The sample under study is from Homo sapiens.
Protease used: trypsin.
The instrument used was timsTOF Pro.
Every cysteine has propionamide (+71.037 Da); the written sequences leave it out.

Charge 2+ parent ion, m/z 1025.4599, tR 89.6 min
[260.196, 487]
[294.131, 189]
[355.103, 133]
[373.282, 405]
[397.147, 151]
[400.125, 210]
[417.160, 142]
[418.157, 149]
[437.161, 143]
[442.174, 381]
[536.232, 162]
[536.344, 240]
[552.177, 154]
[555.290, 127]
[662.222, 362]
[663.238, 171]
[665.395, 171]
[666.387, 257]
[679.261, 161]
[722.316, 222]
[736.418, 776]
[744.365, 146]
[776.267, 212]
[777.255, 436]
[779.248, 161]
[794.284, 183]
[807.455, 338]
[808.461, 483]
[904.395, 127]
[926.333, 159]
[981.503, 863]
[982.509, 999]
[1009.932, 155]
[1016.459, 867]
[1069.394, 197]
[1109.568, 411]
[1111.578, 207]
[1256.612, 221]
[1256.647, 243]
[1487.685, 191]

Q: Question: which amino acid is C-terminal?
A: K = lysine.

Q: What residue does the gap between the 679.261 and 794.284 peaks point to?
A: The spacing of 115.023 matches aspartate (D), whose residue mass is 115.027.

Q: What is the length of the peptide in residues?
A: It has 16 residues.

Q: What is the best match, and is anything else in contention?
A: QNCFDDFQCAAEYLIK
Match confidence: 0.99

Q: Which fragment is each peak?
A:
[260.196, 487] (y2+)
[294.131, 189] (?)
[355.103, 133] (?)
[373.282, 405] (y3+)
[397.147, 151] (?)
[400.125, 210] (b3-NH3+)
[417.160, 142] (b3+)
[418.157, 149] (?)
[437.161, 143] (?)
[442.174, 381] (?)
[536.232, 162] (?)
[536.344, 240] (y4+)
[552.177, 154] (internal CFDD)
[555.290, 127] (y9++)
[662.222, 362] (b5-NH3+)
[663.238, 171] (?)
[665.395, 171] (y5+)
[666.387, 257] (?)
[679.261, 161] (b5+)
[722.316, 222] (?)
[736.418, 776] (y6+)
[744.365, 146] (?)
[776.267, 212] (b6-H2O+)
[777.255, 436] (b6-NH3+)
[779.248, 161] (?)
[794.284, 183] (b6+)
[807.455, 338] (y7+)
[808.461, 483] (?)
[904.395, 127] (y14++)
[926.333, 159] (?)
[981.503, 863] (y8+)
[982.509, 999] (y8+ iso1)
[1009.932, 155] (?)
[1016.459, 867] (prec-H2O++)
[1069.394, 197] (b8+)
[1109.568, 411] (y9+)
[1111.578, 207] (?)
[1256.612, 221] (?)
[1256.647, 243] (y10+)
[1487.685, 191] (?)